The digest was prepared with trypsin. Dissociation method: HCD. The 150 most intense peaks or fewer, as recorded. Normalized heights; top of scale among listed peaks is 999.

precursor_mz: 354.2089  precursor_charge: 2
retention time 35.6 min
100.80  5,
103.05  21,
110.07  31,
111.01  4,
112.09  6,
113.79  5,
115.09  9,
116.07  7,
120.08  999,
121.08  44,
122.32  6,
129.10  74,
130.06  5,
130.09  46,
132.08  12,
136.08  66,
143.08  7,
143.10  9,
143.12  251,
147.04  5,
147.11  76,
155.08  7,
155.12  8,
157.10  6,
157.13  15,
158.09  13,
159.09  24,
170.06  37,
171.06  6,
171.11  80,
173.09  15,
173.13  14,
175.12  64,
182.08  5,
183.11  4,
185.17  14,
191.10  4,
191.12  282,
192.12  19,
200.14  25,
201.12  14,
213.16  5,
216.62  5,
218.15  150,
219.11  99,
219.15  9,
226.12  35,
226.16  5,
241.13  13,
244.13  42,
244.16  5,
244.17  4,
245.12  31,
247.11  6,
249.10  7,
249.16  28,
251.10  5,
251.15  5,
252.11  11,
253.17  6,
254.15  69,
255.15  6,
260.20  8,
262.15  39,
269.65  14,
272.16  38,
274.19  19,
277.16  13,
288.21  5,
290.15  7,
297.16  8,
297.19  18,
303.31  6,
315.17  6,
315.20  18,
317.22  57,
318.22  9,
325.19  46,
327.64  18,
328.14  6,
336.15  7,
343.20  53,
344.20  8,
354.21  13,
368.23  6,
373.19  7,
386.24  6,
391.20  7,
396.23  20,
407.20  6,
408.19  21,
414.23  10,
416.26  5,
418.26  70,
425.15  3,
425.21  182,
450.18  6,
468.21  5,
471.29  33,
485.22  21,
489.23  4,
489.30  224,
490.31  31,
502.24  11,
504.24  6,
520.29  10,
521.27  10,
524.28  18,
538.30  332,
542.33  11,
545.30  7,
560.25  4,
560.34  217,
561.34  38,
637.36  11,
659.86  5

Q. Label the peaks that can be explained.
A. y1 +K (147.11), y2 +A (218.15), y3 +V (317.22), y4 +T (418.26), y5 +A (489.30), y6 +A (560.34), b2 +FA (219.11), b3 +A (290.15), y1-18 (129.10), y1-17 (130.09), y2-18 (200.14), y2-17 (201.12), y5-18 (471.29), y6-18 (542.33), y6-17(2+) (272.16), b4-18 (373.19), a2 (191.12), internal AA-28 (115.09), internal AA (143.08), internal VA-28 (143.12), internal AT-18 (155.08), internal VA (171.11), internal AT (173.09), internal AAT-18 (226.12), internal AAT (244.13), internal AATV (343.20), F immonium (120.08), F immonium+i (121.08), a2+i (192.12), y3+i (318.22), internal AATV+i (344.20), y5+i (490.31), y6+i (561.34)

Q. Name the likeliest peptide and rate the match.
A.
1. FAATVAK: 99%

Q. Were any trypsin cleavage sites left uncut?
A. The peptide contains none.

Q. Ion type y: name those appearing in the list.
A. y1, y2, y3, y4, y5 and y6.

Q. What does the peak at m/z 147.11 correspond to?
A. m/z 147.11 represents y1, namely the last residue (K), charge 1+.